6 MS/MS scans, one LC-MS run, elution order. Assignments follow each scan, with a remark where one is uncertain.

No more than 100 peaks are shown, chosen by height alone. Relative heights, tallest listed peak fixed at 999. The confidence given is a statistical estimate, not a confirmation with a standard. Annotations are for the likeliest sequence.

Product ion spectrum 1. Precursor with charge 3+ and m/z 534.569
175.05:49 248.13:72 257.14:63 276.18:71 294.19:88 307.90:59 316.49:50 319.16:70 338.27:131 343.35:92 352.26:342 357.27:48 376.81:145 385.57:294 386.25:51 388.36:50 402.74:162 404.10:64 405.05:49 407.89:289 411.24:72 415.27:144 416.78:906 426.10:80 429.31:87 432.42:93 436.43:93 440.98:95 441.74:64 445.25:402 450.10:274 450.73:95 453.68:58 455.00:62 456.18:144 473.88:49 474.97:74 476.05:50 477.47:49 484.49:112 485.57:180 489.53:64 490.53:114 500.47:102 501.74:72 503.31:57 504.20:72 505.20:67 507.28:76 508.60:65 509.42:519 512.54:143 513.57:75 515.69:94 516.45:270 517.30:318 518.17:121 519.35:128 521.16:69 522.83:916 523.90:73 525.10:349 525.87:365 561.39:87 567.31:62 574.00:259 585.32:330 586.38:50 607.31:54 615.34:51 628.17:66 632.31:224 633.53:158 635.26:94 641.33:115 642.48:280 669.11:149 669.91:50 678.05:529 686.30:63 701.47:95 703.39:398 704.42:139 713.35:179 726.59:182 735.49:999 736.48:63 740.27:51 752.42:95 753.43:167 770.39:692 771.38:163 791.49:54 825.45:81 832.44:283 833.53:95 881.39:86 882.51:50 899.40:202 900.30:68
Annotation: y2+ +N(deam)N (248.13); y3+ +A (319.16); y4+ +H (456.18); y5+ +E (585.32); y6+ +Q (713.35); y7+ +G (770.39); y8+ +E (899.40); b3+ +QRF (432.42); b4+ +E (561.39); b5+ +A (632.31); b6+ +A (703.39); b6++ (352.26); b7+ +E (832.44); b7++ (416.78); b8++ +G (445.25); b9++ +Q (509.42); b10++ +E (574.00); b11++ +H (642.48); b12++ +A (678.05); b13++ +N(deam) (735.49); y5-H2O+ (567.31); b3-NH3+ (415.27); b5-NH3+ (615.34); b7-H2O++ (407.89); b8-H2O++ (436.43); b9-H2O++ (500.47); y5+ isotope (586.38); b6+ isotope (704.42); y7+ isotope (771.38); b7+ isotope (833.53); y8+ isotope (900.30)
Top hit: QRFEAAEGQEHAN(deam)N [85%]; alternatively QRFEAAEGQEHANN(deam) [15%]
Modifications: deamidation on N13
Bond coverage: 11 of 13
Stretches of unproven order: Q1-F3

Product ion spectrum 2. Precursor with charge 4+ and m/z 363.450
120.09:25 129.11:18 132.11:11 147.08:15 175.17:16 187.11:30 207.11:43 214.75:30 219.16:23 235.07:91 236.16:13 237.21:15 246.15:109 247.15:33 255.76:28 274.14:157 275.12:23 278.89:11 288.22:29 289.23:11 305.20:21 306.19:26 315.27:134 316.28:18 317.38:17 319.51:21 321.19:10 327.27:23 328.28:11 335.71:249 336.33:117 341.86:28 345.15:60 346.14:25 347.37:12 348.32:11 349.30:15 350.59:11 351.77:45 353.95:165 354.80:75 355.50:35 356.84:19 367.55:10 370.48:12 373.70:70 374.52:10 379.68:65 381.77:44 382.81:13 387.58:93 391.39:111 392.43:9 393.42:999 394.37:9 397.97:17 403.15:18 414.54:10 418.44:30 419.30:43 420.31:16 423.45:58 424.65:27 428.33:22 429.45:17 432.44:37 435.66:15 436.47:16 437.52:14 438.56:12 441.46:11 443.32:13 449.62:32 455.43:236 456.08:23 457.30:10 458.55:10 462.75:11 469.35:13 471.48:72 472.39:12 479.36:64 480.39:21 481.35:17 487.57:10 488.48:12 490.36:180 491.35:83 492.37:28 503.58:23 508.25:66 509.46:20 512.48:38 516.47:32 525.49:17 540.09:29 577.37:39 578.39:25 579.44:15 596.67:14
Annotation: y3+ +PAK (315.27); y4+ +L (428.33); y6++ +NK (335.71); y7++ +N(deam) (393.42); y12+++ (455.43); b2+ +SW (274.14); b7++ (391.39); a2+ (246.15); a3+ (345.15)
Top hit: SWVHGVN(deam)NKLPAK [80%]; alternatively SWVHGVNN(deam)KLPAK [20%]

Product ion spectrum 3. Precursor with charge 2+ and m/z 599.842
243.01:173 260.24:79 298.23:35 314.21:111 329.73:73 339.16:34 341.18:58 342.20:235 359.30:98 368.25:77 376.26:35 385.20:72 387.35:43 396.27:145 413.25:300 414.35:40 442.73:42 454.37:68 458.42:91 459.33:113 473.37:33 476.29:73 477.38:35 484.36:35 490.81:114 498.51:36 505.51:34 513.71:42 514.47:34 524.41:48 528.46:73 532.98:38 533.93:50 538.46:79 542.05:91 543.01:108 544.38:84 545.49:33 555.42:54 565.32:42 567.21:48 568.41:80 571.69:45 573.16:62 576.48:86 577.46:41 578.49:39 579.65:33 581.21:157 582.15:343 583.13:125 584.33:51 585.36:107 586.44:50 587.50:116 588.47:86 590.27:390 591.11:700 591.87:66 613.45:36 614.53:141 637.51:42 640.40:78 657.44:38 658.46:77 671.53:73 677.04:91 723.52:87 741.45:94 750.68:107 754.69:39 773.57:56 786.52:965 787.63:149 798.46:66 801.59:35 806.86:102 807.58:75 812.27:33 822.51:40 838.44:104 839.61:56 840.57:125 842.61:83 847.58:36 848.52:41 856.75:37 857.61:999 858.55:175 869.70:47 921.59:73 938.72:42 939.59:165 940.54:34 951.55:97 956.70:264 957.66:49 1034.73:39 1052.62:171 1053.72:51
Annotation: y2+ +IK (260.24); y3+ +V (359.30); y4+ +V (458.42); y6+ +GV (614.53); y7+ +G (671.53); y8+ +N(deam) (786.52); y9+ +A (857.61); y10+ +V (956.70); y11++ +Q (543.01); b4+ (342.20); b5+ +A (413.25); b6+ +N(deam) (528.46); b7+ +G (585.36); b9+ +GV (741.45); b11+ +VV (939.59); b12+ +I (1052.62); b5-NH3+ (396.27); b7-NH3+ (568.41); b9-H2O+ (723.52); b10-H2O+ (822.51); b11-H2O+ (921.59); b12-H2O+ (1034.73); a4+ (314.21); b10+ or y9-NH3+ (840.57); p-H2O++ (591.11); b5+ isotope (414.35); b7+ isotope (586.44); y8+ isotope (787.63); y9+ isotope (858.55); b11+ isotope (940.54); y10+ isotope (957.66); b12+ isotope (1053.72)
Top hit: GGQVAN(deam)GGVVVIK [99%]
Modifications: deamidation on N6
Bond coverage: 10 of 12
Stretches of unproven order: G8-V9

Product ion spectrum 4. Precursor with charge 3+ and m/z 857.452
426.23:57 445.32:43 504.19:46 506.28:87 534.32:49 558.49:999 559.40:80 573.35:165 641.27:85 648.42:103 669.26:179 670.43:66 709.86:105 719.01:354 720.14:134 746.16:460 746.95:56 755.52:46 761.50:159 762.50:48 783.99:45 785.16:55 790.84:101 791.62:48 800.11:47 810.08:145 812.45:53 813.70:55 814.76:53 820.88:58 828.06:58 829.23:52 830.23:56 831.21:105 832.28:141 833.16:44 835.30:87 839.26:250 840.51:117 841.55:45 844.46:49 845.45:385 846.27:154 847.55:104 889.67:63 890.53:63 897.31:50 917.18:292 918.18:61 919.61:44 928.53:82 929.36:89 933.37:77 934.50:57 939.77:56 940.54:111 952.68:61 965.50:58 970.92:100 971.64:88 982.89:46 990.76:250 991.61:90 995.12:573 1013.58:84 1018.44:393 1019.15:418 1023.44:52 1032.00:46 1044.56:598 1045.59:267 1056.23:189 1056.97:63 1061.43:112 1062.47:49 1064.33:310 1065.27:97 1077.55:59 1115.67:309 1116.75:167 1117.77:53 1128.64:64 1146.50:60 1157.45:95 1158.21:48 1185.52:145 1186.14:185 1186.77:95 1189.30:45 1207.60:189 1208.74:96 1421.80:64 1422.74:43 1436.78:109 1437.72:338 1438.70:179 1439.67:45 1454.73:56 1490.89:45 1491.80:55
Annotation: y4+ (534.32); y5+ +N (648.42); y6+ +L (761.50); y7+ +K (889.67); y9+ +PE (1115.67); y9++ (558.49); y12+ +PYD (1490.89); y12++ (746.16); y13++ +K (810.08); y15++ +LT (917.18); y16++ +F (990.76); y17++ +F (1064.33); y17+++ (709.86); y18++ +E (1128.64); y19++ +G (1157.45); y20++ +G (1185.52); y20+++ (790.84); b13+ (1454.73); b9-H2O+ (933.37); b13-H2O+ (1436.78); b13-H2O++ (719.01); y8+ or b18++ (1018.44); y6+ isotope (762.50); y9+ isotope (1116.75)
Top hit: QAGGEFFLTKPYDPEKLNFVLR isolated at M+1 [90%]
Modifications: none
Bond coverage: 13 of 21
Stretches of unproven order: Q1-A2, L8-T9, P11-D13, P14-E15, F19-R22

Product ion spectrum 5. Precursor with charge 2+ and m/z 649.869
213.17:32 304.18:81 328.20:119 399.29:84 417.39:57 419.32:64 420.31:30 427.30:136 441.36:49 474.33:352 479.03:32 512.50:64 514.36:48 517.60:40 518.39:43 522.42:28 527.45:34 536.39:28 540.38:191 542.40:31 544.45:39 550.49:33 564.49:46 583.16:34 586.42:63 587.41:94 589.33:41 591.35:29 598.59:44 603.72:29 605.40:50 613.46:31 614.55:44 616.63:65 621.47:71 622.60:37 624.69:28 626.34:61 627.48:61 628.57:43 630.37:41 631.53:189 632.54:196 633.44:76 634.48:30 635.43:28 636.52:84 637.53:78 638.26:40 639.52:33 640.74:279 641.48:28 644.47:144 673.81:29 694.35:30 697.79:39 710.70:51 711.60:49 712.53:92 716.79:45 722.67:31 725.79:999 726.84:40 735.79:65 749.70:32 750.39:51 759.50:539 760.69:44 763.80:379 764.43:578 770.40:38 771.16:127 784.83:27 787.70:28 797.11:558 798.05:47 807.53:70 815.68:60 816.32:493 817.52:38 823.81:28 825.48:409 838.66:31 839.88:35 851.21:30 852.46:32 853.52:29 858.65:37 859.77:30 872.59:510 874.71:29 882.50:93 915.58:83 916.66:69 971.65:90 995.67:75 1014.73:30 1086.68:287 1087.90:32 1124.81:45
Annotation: y2+ +ER (304.18); y3+ +I (417.39); y4+ +G (474.33); y5+ +L (587.41); y6+ +G (644.47); y7+ +N(deam) (759.50); y8+ +L (872.59); y9+ +V (971.65); y10+ +D (1086.68); b2+ +VL (213.17); b3+ +D (328.20); b4+ +V (427.30); b5+ +L (540.38); b7+ +N(deam)G (712.53); b8+ +L (825.48); b9+ +G (882.50); b10+ +I (995.67); b11+ +E (1124.81); b5-H2O+ (522.42); b7-H2O+ (694.35); b8-H2O+ (807.53); a4+ or y3-H2O+ (399.29); p-H2O++ (640.74); y7+ isotope (760.69)
Top hit: VLDVLN(deam)GLGIER [99%]
Modifications: deamidation on N6
Bond coverage: 10 of 11
Stretches of unproven order: V1-L2

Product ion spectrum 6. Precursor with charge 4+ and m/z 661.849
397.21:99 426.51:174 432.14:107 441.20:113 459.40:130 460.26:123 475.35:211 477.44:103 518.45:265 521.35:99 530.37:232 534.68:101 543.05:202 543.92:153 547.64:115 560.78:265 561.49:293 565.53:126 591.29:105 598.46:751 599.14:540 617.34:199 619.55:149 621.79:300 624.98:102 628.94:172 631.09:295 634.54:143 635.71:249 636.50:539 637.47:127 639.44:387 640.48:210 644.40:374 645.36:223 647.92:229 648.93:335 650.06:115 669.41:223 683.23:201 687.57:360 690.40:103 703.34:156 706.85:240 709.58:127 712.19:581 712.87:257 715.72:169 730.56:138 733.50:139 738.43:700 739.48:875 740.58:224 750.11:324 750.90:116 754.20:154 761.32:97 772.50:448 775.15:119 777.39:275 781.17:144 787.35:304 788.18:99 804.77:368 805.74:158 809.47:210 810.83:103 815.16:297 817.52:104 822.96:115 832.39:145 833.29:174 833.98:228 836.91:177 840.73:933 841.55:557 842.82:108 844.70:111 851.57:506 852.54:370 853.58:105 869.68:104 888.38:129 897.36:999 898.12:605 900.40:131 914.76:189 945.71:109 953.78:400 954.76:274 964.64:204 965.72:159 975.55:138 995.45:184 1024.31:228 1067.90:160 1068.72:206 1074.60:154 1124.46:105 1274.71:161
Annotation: y3+ +YSK (397.21); y5+ +EL (639.44); y6+ +V (738.43); y7+ +I (851.57); y8+ +L (964.64); y17++ (1024.31); b8++ (477.44); b9++ +M (543.05); b11++ +PI (647.92); b12++ +Q (712.19); b14++ +EQ (840.73); b15++ +L (897.36); b16++ +I (953.78); b18++ +VE (1067.90); y5+ isotope (640.48); y8+ isotope (965.72)
Top hit: LPDRDDIQMPIQEQLIVELYSK isolated at M+1 [95%]
Modifications: none
Bond coverage: 11 of 21
Stretches of unproven order: L1-D5, D6-Q8, P10-I11, E13-Q14, Y20-K22

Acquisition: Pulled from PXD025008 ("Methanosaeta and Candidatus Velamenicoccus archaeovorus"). Sample details: run type: fraction series; organism: Methanosaeta and Candidatus Velamenicoccus archaeovorus (enrichment culture); material: cells; medium: methanogenic medium with limonene as carbon source; fraction: gel slice 10. The protease here was trypsin. Note that the data were acquired on LTQ Orbitrap Velos with CID fragmentation. Fragment tolerance: 0.5 m/z.